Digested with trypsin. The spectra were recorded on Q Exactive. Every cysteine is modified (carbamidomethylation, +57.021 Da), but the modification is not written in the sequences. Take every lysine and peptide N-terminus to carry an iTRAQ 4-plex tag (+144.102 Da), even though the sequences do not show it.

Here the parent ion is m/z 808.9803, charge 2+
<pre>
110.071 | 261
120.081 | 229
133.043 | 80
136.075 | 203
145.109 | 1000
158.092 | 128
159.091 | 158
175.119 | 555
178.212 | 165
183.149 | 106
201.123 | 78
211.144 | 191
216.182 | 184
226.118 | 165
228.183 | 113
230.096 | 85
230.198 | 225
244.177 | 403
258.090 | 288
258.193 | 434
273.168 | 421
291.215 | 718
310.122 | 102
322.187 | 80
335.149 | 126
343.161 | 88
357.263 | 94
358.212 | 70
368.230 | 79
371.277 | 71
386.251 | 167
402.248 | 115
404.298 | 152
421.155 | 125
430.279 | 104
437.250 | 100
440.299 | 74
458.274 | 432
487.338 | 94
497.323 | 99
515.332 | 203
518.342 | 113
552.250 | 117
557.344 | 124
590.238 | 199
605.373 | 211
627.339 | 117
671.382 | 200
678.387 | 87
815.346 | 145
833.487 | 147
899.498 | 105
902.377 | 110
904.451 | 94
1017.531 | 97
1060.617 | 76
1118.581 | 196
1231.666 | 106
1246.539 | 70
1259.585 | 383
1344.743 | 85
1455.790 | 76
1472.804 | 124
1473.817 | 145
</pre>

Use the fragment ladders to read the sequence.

The precursor has m/z 808.9803 and charge 2+, which gives a neutral mass of 1615.946 Da.

y ions, from the C-terminus, starting at water plus a proton (19.018):
y1 291.215: +272.197 = K(+144.10)
y2 404.298: +113.083 = L/I
y3 518.342: +114.044 = N
y4 605.373: +87.031 = S
y6 833.487: +228.114 = tentatively D + L/I, or E + V, order unknown
y8 1060.617: +227.130 = tentatively A + R, or L/I + N, or Q + V, order unknown
Last y -> MH+ (whole peptide): 556.34 = a stretch of undetermined residues

b ions read from the N-terminal end; the starting point is a proton (1.007):
b1 258.193: +257.186 = L/I with the terminal +144.10
b3 458.274: +200.081 = tentatively A + E, order unknown
b4 557.344: +99.070 = V
b5 671.382: +114.038 = N
b7 899.498: +228.116 = tentatively D + L/I, or E + V, order unknown

Given the precursor mass, the b ion at 671.382 and the y ion at 833.487 break bonds that are 113.09 apart: L/I
Given the precursor mass, the b ion at 899.498 and the y ion at 833.487 break bonds that are 115.02 apart: D
Given the precursor mass, the b ion at 899.498 and the y ion at 605.373 break bonds that are 113.09 apart: L/I

Combined: L[200.081]VNLDLSNLK. These steps give only the mass of each gap. Any L could be I.

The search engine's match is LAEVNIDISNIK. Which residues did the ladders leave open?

200.081 = AE (calculated 200.080)
Peptide mass: 1615.939 Da (calculated).

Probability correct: 99%
Annotated peaks: 291.215 (y1), 404.298 (y2), 518.342 (y3), 605.373 (y4), 833.487 (y6), 1060.617 (y8), 258.193 (b1), 458.274 (b3), 557.344 (b4), 671.382 (b5), 899.498 (b7), 230.198 (a1), 430.279 (a3), 343.161 (int EVN), 145.109 (tag ion)